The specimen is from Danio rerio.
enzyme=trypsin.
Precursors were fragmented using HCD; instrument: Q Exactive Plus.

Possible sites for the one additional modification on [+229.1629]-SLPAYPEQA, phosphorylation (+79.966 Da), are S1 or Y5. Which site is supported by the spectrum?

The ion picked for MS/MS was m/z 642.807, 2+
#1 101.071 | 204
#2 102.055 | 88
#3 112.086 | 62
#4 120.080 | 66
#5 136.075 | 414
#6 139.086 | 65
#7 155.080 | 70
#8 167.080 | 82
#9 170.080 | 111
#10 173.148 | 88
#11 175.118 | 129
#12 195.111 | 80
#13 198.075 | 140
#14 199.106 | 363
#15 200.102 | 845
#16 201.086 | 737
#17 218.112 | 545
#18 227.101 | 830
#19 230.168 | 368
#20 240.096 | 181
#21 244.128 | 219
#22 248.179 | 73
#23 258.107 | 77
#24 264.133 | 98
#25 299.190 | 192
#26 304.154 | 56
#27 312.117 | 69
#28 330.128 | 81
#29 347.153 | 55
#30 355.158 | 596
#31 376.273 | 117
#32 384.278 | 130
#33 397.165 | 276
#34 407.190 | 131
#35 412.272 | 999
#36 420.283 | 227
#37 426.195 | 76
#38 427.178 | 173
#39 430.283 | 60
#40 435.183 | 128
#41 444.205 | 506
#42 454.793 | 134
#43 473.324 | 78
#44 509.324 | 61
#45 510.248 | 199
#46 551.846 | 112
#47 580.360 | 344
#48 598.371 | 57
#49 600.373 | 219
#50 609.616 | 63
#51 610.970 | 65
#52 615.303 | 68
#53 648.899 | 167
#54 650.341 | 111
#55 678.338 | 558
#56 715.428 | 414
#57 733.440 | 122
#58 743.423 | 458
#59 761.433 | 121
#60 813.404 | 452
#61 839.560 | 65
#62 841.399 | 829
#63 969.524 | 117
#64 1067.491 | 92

The modified residue is S1: [+229.1629]-S[+79.9663]LPAYPEQA. With the modification on S1 there is a fit to b1 at 397.165, b2 at 510.248 and b4 at 678.338; with it on Y5 there is not.

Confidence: 99%
Fragment annotation: 101.071 imm. Q, 102.055 imm. E, 136.075 imm. Y, 199.106 int. PE-CO, 200.102 y2-H2O, 201.086 y2-NH3, 218.112 y2, 227.101 int. PE, 230.168 whole tag, 240.096 int. EQ-H2O, 258.107 int. EQ, 330.128 y3-NH3, 347.153 y3, 355.158 int. PEQ, 397.165 b1, 412.272 b2-H3PO4, 426.195 y4-H2O, 427.178 y4-NH3, 444.205 y4, 509.324 b3-H3PO4, 510.248 b2, 580.360 b4-H3PO4, 650.341 a4, 678.338 b4, 743.423 b5-H3PO4, 813.404 a5, 841.399 b5, 969.524 b7-H3PO4, 1067.491 b7